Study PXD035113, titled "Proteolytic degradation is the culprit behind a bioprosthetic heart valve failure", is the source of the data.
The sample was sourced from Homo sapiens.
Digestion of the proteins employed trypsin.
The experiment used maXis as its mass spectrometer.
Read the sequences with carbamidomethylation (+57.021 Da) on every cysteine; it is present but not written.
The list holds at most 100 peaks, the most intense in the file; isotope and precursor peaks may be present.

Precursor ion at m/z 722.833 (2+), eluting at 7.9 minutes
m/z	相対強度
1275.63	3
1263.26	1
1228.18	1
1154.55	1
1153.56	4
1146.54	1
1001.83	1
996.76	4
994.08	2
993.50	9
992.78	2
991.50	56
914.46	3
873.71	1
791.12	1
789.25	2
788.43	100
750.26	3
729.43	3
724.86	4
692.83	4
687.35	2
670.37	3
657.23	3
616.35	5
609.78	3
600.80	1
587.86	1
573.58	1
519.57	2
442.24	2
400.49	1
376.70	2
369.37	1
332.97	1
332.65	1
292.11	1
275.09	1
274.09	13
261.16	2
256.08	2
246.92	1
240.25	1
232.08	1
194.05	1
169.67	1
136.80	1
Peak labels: none
Candidate peptides: no confident match
Observed mass: 1443.651 Da